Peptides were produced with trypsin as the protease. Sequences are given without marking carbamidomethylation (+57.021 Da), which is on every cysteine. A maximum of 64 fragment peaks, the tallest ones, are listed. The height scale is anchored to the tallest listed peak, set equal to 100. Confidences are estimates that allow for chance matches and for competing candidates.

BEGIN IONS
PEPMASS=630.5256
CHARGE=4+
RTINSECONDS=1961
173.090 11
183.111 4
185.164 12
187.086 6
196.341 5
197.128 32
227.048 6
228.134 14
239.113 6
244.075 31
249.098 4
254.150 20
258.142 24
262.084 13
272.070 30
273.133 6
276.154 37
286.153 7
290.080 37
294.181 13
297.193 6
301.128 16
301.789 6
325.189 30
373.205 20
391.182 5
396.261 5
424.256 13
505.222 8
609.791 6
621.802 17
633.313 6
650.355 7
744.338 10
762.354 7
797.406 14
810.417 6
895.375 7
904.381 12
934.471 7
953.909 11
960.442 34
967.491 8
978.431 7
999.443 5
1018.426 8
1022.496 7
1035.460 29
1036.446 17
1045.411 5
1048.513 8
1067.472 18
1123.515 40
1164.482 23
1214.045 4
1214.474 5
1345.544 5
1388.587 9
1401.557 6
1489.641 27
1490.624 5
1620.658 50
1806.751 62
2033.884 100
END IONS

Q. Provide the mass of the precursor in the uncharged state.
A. Mass (neutral) 2518.073 Da, computed as (m/z − 1.00728) × 4.

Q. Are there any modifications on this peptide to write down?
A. No modifications to list.

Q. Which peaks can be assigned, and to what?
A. y2 276.154, y3 391.182, y4 505.222, y5 633.313, y6 762.354, y8 978.431, y9 1035.460, y10 1164.482, y12 1388.587, y13 1489.641, y14 1620.658, y15 1806.751, y18 2033.884, b2 290.080, y2-H2O 258.142, y3-H2O(2+) 187.086, y6-H2O 744.338, y8-H2O 960.442, y9-NH3 1018.426, y15-NH3(2+) 895.375, b2-H2O 272.070, a2 262.084, internal PV 197.128, internal VGA 228.134, internal PVG 254.150, internal VW 286.153, internal PVGAV 424.256

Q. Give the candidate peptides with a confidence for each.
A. ECPVGAVWMTSHEGSEEKNDEK [secure, 99%]

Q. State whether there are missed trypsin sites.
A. 1 missed: after K18.

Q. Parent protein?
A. Cryptochrome DASH (SMACR_01274, A0A8S8ZWB4), residues 124 to 145.

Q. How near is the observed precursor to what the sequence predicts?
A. Error -0.3 ppm vs. calculated m/z 630.5258.